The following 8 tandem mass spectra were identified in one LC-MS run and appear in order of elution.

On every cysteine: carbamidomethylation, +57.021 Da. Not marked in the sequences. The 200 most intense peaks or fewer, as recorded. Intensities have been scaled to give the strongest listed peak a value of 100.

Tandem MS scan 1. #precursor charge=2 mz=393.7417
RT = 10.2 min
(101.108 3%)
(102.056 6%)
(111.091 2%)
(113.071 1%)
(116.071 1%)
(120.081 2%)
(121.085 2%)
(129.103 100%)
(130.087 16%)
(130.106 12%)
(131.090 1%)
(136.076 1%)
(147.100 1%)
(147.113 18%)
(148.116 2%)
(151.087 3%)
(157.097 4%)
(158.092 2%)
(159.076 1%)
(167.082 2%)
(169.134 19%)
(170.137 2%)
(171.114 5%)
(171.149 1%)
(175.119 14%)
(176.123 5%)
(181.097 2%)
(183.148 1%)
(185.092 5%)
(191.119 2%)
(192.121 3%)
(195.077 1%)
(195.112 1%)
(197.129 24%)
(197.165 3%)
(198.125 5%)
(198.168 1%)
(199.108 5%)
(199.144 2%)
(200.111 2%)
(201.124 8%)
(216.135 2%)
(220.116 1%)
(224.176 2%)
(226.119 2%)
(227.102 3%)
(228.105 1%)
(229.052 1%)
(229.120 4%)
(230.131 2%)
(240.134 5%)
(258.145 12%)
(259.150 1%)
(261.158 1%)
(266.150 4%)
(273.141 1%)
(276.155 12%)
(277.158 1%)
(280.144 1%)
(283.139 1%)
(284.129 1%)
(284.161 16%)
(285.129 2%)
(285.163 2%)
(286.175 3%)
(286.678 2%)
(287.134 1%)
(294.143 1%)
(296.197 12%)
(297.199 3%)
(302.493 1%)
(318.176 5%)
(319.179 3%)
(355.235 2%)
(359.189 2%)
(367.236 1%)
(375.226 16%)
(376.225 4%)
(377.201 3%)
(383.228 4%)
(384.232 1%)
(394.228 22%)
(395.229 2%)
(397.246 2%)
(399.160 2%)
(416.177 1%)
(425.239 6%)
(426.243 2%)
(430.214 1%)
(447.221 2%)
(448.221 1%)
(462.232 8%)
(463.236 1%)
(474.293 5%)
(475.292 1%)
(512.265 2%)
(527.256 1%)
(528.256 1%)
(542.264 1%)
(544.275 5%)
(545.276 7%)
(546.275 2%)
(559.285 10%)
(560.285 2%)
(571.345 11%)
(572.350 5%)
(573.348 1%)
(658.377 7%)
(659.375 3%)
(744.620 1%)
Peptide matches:
- KSPVVEK (0.90)
Formula: C35H63N9O11
Calculated mass: 785.4647 Da
Precursor neutral mass: 785.469 Da
Interpreted peaks:
129.103 → y1-H2O
147.113 → y1
130.087 → y1-NH3
284.161 → int(SPV)
375.226 → y3
296.197 → int(PVV)
258.145 → y2-H2O
130.106 → y1-H2O isotope
276.155 → y2
571.345 → y5
658.377 → y6
425.239 → int(PVVE)
102.056 → immonium E
572.350 → y5 isotope
198.125 → b2-H2O
199.108 → b2-NH3
474.293 → y4
376.225 → y3 isotope
383.228 → int(SPVV)
266.150 → int(SPV-H2O)
286.175 → y5 2+
101.108 → a1
659.375 → y6 isotope
297.199 → int(PVV) isotope
148.116 → y1 isotope
286.678 → y5 2+ isotope
216.135 → b2
285.163 → int(SPV) isotope
426.243 → int(PVVE) isotope
200.111 → b2-NH3 isotope
277.158 → y2 isotope
131.090 → y1-NH3 isotope
259.150 → y2-H2O isotope
475.292 → y4 isotope
384.232 → int(SPVV) isotope

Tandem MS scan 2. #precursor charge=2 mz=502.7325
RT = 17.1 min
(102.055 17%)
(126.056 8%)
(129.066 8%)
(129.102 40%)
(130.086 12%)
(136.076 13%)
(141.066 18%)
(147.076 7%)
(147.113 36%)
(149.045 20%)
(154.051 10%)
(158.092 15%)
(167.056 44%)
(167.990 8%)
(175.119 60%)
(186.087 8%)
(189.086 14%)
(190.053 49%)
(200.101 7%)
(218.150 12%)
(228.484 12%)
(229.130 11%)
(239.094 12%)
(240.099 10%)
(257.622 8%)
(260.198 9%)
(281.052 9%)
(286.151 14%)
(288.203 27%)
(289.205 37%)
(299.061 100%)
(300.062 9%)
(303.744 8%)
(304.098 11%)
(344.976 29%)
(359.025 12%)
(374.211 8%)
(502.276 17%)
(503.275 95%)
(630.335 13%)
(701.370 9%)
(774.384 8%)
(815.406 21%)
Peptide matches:
- (ac)-M(ox)NAQQAQR (0.99)
Formula: C38H65N15O15S
Calculated mass: 1003.4505 Da
Precursor neutral mass: 1003.450 Da
Interpreted peaks:
175.119 → y1
190.053 → b1
815.406 → y7
158.092 → y1-NH3
286.151 → y2-NH3
630.335 → y5
304.098 → b2
240.099 → b2-CH4SO
701.370 → y6
374.211 → y3

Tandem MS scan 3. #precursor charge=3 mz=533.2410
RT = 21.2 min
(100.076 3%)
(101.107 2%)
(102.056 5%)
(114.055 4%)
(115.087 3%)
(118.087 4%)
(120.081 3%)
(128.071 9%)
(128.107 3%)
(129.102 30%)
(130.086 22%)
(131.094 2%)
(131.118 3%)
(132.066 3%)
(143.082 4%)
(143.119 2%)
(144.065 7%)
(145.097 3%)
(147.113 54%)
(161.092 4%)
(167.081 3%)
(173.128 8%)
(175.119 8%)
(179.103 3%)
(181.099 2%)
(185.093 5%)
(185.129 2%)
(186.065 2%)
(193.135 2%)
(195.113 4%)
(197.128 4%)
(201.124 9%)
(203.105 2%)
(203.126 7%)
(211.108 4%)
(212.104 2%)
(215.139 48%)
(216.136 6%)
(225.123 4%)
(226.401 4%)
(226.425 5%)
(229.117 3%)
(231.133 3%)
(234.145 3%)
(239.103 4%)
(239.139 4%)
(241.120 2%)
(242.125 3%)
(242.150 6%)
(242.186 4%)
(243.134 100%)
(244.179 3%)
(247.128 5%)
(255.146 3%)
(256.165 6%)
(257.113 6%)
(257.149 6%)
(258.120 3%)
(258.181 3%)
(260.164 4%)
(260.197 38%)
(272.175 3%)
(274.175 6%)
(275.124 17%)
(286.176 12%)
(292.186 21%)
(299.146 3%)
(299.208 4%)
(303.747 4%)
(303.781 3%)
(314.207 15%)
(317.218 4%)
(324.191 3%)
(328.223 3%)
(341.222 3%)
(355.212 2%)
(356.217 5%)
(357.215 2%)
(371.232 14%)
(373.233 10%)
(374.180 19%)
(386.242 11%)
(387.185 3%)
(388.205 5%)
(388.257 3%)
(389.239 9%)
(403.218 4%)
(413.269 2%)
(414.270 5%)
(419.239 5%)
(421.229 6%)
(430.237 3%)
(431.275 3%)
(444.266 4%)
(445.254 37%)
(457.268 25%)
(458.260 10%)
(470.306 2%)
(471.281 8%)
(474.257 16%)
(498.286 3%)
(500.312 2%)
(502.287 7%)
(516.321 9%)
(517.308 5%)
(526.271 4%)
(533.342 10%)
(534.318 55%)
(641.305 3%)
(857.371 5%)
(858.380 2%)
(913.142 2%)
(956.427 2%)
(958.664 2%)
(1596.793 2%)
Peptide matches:
- VTPNDDVTDDHVDR (0.90)
Formula: C64H100N20O28
Calculated mass: 1596.7016 Da
Precursor neutral mass: 1596.701 Da
Interpreted peaks:
201.124 → b2
173.128 → a2
175.119 → y1
857.371 → y7
195.113 → y3 2+
526.271 → y4
641.305 → y5
858.380 → y7 isotope
956.427 → y8

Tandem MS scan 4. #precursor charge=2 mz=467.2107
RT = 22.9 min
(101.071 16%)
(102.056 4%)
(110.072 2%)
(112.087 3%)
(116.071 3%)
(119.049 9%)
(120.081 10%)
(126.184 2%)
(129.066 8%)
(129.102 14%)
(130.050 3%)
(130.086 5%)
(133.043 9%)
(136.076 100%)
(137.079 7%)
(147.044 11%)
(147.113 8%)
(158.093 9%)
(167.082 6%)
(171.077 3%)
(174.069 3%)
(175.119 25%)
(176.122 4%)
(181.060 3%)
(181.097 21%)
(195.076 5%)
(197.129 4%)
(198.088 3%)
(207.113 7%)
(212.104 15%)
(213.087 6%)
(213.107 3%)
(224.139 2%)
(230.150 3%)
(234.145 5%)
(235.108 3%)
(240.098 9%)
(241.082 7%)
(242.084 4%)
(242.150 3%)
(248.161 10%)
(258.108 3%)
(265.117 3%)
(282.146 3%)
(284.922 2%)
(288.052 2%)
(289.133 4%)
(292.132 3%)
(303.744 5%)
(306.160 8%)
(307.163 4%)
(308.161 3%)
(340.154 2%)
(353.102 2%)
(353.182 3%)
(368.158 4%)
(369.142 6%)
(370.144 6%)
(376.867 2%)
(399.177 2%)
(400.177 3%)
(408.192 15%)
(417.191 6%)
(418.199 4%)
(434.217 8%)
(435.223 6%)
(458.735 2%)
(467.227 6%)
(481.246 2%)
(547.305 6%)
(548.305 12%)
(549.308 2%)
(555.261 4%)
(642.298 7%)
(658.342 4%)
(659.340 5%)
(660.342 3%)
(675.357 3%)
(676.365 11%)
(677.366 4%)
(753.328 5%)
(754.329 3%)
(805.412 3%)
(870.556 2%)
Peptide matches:
- YQSFCTK (0.98)
Formula: C41H60N10O13S
Calculated mass: 932.4062 Da
Precursor neutral mass: 932.407 Da
Interpreted peaks:
136.076 → immonium Y
101.071 → immonium Q
408.192 → y3
129.102 → y1-H2O
120.081 → immonium F
248.161 → y2
133.043 → immonium C(cam)
147.113 → y1
642.298 → y5
137.079 → immonium Y isotope
130.086 → y1-NH3
753.328 → y6-NH3
555.261 → y4
754.329 → y6-NH3 isotope
292.132 → b2
230.150 → y2-H2O

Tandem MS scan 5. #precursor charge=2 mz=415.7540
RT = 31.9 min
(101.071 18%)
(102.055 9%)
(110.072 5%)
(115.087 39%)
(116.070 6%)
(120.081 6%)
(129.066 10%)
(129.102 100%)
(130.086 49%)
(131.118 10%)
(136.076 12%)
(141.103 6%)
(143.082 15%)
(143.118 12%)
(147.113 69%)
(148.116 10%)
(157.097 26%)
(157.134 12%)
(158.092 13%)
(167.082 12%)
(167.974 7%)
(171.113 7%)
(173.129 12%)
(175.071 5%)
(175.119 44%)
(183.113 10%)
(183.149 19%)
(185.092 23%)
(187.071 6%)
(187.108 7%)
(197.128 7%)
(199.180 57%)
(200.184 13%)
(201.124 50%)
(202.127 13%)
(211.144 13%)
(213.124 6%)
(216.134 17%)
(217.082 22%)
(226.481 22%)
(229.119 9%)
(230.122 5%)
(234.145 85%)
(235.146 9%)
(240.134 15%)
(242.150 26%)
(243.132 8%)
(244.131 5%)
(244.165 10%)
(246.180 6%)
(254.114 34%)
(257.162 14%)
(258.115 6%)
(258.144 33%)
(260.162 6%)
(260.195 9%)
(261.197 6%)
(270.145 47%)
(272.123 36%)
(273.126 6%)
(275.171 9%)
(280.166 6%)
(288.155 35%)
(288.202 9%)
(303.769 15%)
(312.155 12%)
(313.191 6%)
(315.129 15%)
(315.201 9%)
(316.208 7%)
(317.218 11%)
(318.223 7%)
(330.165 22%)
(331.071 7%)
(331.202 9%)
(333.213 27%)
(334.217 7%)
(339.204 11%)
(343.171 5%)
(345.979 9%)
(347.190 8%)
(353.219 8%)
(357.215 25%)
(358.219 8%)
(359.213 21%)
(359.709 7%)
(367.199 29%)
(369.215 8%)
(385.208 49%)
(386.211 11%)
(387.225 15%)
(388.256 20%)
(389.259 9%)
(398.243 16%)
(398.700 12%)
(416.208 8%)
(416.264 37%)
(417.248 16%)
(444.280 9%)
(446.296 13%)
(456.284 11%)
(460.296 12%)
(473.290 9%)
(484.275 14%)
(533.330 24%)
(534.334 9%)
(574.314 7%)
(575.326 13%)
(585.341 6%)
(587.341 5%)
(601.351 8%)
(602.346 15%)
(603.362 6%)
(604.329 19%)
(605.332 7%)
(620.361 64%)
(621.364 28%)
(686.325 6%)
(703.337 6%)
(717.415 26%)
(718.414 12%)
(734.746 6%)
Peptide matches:
- LPSSLVSK (0.99)
Formula: C37H67N9O12
Calculated mass: 829.4909 Da
Precursor neutral mass: 829.493 Da
Interpreted peaks:
129.102 → y1-H2O
234.145 → y2
147.113 → y1
620.361 → y6
385.208 → b4
130.086 → y1-NH3
270.145 → int(SSL-H2O)
272.123 → int(PSS)
288.155 → int(SSL)
254.114 → int(PSS-H2O)
367.199 → b4-H2O
621.364 → y6 isotope
333.213 → y3
717.415 → y7
357.215 → a4
533.330 → y5
359.213 → y7 2+
183.149 → a2
216.134 → y2-H2O
602.346 → y6-H2O
387.225 → int(SSLV)
484.275 → int(PSSLV)
446.296 → y4
211.144 → b2
718.414 → y7 isotope
386.211 → b4 isotope
148.116 → y1 isotope
315.201 → y3-H2O
534.334 → y5 isotope
235.146 → y2 isotope
358.219 → a4 isotope
334.217 → y3 isotope
280.166 → b3-H2O
273.126 → int(PSS) isotope

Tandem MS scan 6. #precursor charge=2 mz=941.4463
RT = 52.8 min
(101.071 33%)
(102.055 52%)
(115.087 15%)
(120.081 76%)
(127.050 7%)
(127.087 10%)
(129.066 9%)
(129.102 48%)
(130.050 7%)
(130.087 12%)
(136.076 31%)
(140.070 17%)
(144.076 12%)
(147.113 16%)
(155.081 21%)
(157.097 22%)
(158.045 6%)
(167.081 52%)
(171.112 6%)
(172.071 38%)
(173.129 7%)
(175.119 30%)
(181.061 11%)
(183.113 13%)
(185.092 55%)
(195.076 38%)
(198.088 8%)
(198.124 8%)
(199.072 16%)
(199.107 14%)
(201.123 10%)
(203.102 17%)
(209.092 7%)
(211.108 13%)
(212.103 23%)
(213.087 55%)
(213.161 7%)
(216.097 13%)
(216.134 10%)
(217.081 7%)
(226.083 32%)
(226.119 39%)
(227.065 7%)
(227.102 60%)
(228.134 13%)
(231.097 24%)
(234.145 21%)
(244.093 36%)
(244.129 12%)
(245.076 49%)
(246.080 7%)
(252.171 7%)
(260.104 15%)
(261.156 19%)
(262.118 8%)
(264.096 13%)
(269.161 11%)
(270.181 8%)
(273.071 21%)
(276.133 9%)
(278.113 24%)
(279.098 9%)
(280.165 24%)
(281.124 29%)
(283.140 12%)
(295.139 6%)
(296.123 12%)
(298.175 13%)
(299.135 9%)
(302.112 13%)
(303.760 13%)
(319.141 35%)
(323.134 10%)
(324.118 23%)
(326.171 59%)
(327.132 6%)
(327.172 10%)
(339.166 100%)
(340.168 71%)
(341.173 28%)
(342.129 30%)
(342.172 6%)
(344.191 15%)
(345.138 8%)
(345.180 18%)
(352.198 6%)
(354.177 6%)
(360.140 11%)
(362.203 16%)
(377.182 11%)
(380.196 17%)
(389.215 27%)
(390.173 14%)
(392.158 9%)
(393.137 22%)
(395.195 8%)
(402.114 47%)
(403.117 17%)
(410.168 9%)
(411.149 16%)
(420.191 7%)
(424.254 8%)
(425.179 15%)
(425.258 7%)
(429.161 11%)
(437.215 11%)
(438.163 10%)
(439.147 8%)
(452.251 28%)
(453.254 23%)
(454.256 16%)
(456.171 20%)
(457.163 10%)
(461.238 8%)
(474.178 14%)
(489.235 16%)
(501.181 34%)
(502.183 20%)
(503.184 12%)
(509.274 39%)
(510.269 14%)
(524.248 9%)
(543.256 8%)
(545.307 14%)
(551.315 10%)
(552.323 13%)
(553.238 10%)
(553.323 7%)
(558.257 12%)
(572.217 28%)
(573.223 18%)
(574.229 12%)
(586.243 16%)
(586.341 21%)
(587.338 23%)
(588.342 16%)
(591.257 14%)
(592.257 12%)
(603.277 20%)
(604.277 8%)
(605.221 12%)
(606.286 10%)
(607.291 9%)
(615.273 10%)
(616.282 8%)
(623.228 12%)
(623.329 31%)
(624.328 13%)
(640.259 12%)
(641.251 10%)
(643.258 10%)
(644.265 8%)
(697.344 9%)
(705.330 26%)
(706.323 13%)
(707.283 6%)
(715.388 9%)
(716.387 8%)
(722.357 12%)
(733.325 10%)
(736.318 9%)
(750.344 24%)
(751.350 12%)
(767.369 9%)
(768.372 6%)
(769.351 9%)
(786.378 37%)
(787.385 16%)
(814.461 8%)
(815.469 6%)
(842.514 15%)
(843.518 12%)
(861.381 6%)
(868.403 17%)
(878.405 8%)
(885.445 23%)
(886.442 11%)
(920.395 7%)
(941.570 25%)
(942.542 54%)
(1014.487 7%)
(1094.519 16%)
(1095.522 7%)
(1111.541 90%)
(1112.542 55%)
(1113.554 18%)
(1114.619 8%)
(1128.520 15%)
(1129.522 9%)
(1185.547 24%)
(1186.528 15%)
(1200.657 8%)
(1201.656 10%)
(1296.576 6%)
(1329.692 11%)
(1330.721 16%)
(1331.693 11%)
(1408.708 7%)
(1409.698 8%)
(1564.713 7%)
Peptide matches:
- ETENPSIPEVYNFQSK (0.99)
Formula: C83H124N20O30
Calculated mass: 1880.8792 Da
Precursor neutral mass: 1880.878 Da
Interpreted peaks:
1111.541 → y9
120.081 → immonium F
326.171 → int(PEV)
213.087 → b2-H2O
1112.542 → y9 isotope
102.055 → a1
129.102 → y1-H2O
509.274 → y4
786.378 → y6
101.071 → immonium Q
136.076 → immonium Y
342.129 → b3-H2O
281.124 → int(NPS-H2O)
750.344 → int(PEVYNF)
231.097 → b2
280.165 → int(PSI-H2O)
885.445 → y7
234.145 → y2
456.171 → b4-H2O
603.277 → int(PEVYN)
345.180 → y3-NH3
1113.554 → y9 2nd isotope
203.102 → a2
868.403 → b8
489.235 → int(PEVY)
147.113 → y1
362.203 → y3
1094.519 → y9-NH3
787.385 → y6 isotope
344.191 → y3-H2O
425.179 → int(YNF)
474.178 → b4
298.175 → int(PSI)
751.350 → int(PEVYNF) isotope
130.087 → y1-NH3
640.259 → b6-H2O
360.140 → b3
886.442 → y7 isotope
377.182 → int(VYN)
606.286 → y5-NH3
553.238 → int(YNFQ)
327.172 → int(PEV) isotope
216.134 → y2-H2O
769.351 → y6-NH3
299.135 → int(NPS)
524.248 → int(VYNF)
604.277 → int(PEVYN) isotope
345.138 → int(TEN)
1095.522 → y9-NH3 isotope
1408.708 → y12
1014.487 → y8
327.132 → int(TEN-H2O)
Probably co-isolated: NGFPGPQGPYYCGVGANK, 2+, precursor 941.93. Ions: b2 172.071, y2 261.156, b3 319.141, y4 389.215, y6 545.307, y7 705.330, y10 1128.520, y15 1564.713

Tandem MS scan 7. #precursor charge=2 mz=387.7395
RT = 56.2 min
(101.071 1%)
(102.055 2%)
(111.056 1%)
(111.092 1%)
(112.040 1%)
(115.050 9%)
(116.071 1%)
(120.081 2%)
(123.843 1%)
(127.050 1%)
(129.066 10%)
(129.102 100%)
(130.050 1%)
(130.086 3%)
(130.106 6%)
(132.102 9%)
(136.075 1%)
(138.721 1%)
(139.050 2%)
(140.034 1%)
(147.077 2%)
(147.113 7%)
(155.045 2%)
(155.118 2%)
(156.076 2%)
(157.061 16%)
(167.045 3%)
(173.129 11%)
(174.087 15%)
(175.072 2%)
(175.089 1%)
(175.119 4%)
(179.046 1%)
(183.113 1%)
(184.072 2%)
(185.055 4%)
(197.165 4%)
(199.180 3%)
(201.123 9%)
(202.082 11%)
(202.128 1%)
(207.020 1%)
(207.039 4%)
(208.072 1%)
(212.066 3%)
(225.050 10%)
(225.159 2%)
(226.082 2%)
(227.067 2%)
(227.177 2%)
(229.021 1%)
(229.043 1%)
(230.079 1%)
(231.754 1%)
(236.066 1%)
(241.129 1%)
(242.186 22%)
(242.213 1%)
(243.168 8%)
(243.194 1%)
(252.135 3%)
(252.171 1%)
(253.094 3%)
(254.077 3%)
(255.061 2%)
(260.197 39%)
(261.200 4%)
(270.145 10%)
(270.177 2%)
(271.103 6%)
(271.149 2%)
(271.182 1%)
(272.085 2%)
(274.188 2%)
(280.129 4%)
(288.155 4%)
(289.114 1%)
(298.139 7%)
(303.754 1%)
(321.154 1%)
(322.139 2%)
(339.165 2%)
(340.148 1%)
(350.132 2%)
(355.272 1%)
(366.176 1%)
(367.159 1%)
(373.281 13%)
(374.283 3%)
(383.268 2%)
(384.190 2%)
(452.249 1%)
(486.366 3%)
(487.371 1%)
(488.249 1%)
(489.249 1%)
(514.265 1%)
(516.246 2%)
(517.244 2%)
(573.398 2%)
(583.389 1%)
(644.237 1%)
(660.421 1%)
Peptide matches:
- NSSLLLK (0.99)
Formula: C34H63N9O11
Calculated mass: 773.4647 Da
Precursor neutral mass: 773.464 Da
Interpreted peaks:
129.102 → y1-H2O
260.197 → y2
242.186 → y2-H2O
174.087 → a2
373.281 → y3
202.082 → b2
270.145 → int(SSL-H2O)
243.168 → y2-NH3
147.113 → y1
271.103 → b3-H2O
130.106 → y1-H2O isotope
261.200 → y2 isotope
185.055 → b2-NH3
288.155 → int(SSL)
374.283 → y3 isotope
486.366 → y4
130.086 → y1-NH3
184.072 → b2-H2O
573.398 → y5
271.149 → int(SSL-H2O) isotope
384.190 → b4-H2O
272.085 → b3-NH3
487.371 → y4 isotope
289.114 → b3
355.272 → y3-H2O
175.089 → a2 isotope

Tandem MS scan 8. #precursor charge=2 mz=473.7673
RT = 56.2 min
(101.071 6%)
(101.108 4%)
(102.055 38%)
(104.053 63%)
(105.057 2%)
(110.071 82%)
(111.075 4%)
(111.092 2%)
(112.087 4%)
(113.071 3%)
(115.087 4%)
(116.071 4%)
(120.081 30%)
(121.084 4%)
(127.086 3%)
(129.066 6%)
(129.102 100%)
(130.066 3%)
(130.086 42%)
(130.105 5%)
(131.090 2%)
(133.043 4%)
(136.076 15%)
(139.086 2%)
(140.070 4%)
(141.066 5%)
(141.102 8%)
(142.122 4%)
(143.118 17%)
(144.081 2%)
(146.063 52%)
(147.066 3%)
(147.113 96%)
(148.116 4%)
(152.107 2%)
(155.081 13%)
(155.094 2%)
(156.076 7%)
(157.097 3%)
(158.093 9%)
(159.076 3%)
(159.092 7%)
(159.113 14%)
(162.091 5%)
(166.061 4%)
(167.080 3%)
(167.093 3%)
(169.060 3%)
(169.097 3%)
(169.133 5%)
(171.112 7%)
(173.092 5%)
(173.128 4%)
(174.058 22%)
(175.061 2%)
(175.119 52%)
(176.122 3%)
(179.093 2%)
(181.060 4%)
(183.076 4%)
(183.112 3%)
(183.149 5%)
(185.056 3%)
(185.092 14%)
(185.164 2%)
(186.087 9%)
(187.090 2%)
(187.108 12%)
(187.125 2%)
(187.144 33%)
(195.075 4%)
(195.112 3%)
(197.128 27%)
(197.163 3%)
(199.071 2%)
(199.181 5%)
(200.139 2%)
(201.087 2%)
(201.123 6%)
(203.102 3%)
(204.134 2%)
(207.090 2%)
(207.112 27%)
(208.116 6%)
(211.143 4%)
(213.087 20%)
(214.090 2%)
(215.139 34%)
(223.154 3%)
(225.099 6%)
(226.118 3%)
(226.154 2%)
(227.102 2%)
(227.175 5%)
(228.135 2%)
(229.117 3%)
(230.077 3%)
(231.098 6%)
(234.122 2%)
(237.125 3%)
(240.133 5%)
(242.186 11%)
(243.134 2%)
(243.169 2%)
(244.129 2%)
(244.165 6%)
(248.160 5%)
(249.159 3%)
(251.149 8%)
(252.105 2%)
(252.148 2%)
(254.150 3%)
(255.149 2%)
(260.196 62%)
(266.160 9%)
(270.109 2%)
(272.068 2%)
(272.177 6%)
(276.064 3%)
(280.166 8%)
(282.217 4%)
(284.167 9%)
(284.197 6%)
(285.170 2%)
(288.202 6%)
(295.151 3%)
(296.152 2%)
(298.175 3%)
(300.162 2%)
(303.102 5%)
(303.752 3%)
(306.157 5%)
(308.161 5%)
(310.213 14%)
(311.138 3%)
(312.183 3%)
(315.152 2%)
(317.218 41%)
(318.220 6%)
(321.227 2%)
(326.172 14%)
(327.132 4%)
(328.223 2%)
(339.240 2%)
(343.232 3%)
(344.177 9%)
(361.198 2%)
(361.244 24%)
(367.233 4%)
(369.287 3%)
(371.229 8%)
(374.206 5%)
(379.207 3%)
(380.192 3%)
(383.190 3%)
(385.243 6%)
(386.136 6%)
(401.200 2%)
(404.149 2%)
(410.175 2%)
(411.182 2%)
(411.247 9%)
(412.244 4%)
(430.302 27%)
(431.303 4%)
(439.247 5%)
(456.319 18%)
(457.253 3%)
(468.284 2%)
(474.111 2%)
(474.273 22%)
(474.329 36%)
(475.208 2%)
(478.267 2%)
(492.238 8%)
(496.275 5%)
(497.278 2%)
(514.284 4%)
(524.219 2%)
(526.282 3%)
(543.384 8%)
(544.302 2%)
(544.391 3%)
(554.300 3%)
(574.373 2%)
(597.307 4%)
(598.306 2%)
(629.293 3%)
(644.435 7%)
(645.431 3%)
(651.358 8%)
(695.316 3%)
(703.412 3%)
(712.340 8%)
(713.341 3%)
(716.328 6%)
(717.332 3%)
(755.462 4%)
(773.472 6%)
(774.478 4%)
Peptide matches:
- (ac)-METLLGIK (0.90)
- (ac)-METILGIK (0.10)
Formula: C42H75N9O13S
Calculated mass: 945.5205 Da
Precursor neutral mass: 945.520 Da
Interpreted peaks, taking the likeliest candidate:
129.102 → y1-H2O
147.113 → y1
104.053 → immonium M
260.196 → y2
146.063 → a1
130.086 → y1-NH3
317.218 → y3
102.055 → immonium E
430.302 → y4
174.058 → b1
310.213 → int(TLL-H2O)
242.186 → y2-H2O
543.384 → y5
644.435 → y6
386.136 → b3-H2O
385.243 → int(TLLG)
284.197 → int(LLG)
318.220 → y3 isotope
773.472 → y7
303.102 → b2
130.105 → y1-H2O isotope
774.478 → y7 isotope
101.108 → immonium K
148.116 → y1 isotope
755.462 → y7-H2O
431.303 → y4 isotope
544.391 → y5 isotope
147.066 → a1 isotope
404.149 → b3
105.057 → immonium M isotope
243.169 → y2-NH3
131.090 → y1-NH3 isotope
328.223 → int(TLL)
175.061 → b1 isotope

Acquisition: This sample is of Drosophila melanogaster origin. The study asks how Drosophila Neuroligin 2 (DNlg2) controls F-actin assembly at the neuromuscular junction. Mass spectrometry was used to find DNlg2-interacting proteins. One experiment used GFP-Trap pull-down of EGFP-tagged DNlg2 against a GFP-only control. The other used GST pull-downs of the extracellular and intracellular DNlg2 fragments incubated with adult fly head lysate. Sample conditions: extract: affinity pull-down. The digest was prepared with trypsin. The peptide ions were fragmented by HCD; the mass spectrometer was Q Exactive.